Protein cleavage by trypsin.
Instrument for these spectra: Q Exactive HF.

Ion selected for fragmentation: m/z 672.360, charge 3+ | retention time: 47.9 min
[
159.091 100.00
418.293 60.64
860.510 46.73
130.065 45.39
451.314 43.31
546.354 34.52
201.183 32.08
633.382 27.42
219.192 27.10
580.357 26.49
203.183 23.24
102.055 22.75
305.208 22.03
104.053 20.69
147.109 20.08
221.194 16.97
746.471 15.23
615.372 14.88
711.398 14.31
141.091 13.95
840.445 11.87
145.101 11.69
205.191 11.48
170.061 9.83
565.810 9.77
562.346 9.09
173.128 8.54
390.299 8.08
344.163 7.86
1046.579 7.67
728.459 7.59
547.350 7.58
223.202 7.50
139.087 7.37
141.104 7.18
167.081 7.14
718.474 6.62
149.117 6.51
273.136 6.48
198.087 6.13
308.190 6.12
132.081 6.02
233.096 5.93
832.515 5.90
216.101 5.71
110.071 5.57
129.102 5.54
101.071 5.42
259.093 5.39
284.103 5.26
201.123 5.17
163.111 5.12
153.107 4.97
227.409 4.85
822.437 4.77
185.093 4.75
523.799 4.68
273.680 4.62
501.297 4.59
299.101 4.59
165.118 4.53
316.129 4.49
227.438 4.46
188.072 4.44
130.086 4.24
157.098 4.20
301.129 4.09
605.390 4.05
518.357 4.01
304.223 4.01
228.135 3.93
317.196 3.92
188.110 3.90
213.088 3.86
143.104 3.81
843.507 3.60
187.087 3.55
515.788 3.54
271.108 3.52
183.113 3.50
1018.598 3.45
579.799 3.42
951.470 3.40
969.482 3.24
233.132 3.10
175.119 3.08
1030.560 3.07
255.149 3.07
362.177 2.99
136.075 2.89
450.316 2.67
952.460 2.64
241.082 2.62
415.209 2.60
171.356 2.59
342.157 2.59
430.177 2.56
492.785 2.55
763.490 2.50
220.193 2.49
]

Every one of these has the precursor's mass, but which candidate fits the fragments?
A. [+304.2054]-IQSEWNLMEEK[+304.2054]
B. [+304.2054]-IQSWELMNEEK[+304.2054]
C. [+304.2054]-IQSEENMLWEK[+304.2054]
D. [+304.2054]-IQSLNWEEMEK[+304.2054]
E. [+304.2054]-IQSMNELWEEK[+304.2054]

D - [+304.2054]-IQSLNWEEMEK[+304.2054]. Matched ions (b and y): 6 for A, 5 for B, 5 for C, 11 for D and 5 for E.

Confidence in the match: firm, 99%
Peak labels:
- 451.314: y1
- 580.357: y2
- 711.398: y3
- 840.445: y4
- 969.482: y5
- 418.293: b1
- 546.354: b2
- 633.382: b3
- 746.471: b4
- 860.510: b5
- 1046.579: b6
- 562.346: y2-H2O
- 822.437: y4-H2O
- 951.470: y5-H2O
- 952.460: y5-NH3
- 615.372: b3-H2O
- 728.459: b4-H2O
- 390.299: a1
- 518.357: a2
- 605.390: a3
- 718.474: a4
- 832.515: a5
- 1018.598: a6
- 173.128: int(SL-CO)
- 183.113: int(SL-H2O)
- 201.123: int(SL)
- 228.135: int(LN)
- 241.082: int(EE-H2O)
- 259.093: int(EE)
- 301.129: int(NW)
- 316.129: int(WE)
- 101.071: imm Q
- 102.055: imm E
- 104.053: imm M
- 159.091: imm W